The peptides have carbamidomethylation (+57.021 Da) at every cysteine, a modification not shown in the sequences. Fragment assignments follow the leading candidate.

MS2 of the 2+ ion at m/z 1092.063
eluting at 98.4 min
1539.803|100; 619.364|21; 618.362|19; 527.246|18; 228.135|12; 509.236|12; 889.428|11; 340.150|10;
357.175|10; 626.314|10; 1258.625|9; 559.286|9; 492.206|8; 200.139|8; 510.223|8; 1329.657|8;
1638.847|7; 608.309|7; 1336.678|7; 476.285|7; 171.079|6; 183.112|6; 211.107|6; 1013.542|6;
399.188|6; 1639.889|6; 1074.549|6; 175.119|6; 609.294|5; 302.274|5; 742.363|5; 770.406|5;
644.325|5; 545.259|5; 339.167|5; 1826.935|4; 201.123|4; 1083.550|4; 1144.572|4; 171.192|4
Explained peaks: 1539.803 [y13] | 527.246 [b5-H2O] | 228.135 [b2] | 340.150 [b3-NH3] | 357.175 [b3] | 626.314 [b6-H2O] | 1258.625 [y10] | 200.139 [a2] | 1329.657 [y11] | 1638.847 [y14] | 476.285 [y4] | 183.112 [internal-TV-H2O] | 211.107 [b2-NH3] | 1013.542 [y8] | 175.119 [y1] | 770.406 [y13²⁺] | 644.325 [b6] | 545.259 [b5] | 339.167 [b3-H2O] | 1826.935 [y16] | 201.123 [internal-TV] | 1083.550 [prec-NH3²⁺] | 1144.572 [y9]
First choice: QVESTVPLANMFQYVSTLR [99%]
Intensity explained: 64%
Bonds covered: 10 of 18
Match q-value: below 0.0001
Source protein: Elongation factor G, mitochondrial (PEFG, D8LFY4)
Position in protein: 719-737
Organism: Ectocarpus siliculosus
Measured neutral mass: 2182.111 Da

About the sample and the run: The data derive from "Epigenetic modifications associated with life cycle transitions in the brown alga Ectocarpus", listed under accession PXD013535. The sample originates from Ectocarpus siliculosus. Digestion protease: trypsin. The fragmentation method was HCD, and the measurements were made on Q Exactive HF-X.